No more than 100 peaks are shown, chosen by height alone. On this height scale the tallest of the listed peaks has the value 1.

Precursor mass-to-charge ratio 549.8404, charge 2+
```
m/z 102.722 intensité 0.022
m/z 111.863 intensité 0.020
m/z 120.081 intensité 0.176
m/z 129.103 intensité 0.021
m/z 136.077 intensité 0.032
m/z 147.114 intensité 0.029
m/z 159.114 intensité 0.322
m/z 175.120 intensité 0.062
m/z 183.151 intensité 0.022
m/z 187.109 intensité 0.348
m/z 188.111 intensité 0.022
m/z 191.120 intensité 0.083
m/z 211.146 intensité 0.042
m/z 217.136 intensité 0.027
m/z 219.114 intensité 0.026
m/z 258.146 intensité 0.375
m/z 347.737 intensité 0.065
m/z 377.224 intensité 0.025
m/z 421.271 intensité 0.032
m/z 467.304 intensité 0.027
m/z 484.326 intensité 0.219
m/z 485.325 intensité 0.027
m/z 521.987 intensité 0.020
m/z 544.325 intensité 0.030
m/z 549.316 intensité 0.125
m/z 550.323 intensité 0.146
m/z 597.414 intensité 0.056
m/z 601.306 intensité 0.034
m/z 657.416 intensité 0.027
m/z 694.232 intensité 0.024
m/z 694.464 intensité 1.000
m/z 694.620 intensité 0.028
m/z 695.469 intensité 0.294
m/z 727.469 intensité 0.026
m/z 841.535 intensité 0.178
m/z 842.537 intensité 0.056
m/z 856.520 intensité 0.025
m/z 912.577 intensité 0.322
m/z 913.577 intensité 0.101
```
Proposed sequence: SVAFPLPVLR (prob. 99%)
PTMs: none
Molecular formula: C53H87N13O12
Calculated monoisotopic mass: 1097.6597 Da
Mass error: +5.9 ppm
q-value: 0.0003
Source protein: Heat resistance protein YfdX1 (C3Y92_06055, A0A4P6HIE6)
Protein positions: 210-219
Measured neutral mass: 1097.666 Da
Marked peaks:
m/z 120.081: immonium F
m/z 159.114: a2
m/z 175.120: y1
m/z 183.151: int PL-CO
m/z 187.109: b2
m/z 188.111: b2 iso1
m/z 191.120: int AF-CO
m/z 211.146: int PL
m/z 219.114: int AF
m/z 258.146: b3
m/z 347.737: y6^2
m/z 421.271: y7^2
m/z 467.304: y4-NH3
m/z 484.326: y4
m/z 485.325: y4 iso1
m/z 597.414: y5
m/z 694.464: y6
m/z 695.469: y6 iso1
m/z 841.535: y7
m/z 842.537: y7 iso1
m/z 912.577: y8
m/z 913.577: y8 iso1

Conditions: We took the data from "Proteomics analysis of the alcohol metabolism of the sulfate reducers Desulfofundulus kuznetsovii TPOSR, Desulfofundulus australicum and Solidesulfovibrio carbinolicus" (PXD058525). Mid-exponential cells pelleted, sonicated, reduced (DTT), urea-denatured, acrylamide-alkylated, protein aggregation capture on magnetic beads, on-bead trypsin digestion, C8 cleanup; label-free nLC-MS/MS on Orbitrap Exploris 480. Experimental condition: material: cells; genotype: wild type; treatment: electron donor: methanol; dose: 20 mM; medium: sulfate basal medium with cobalt and vitamin B12; time: mid-exponential phase. Digest: trypsin. Fragmentation: HCD; instrument: Orbitrap Exploris 480.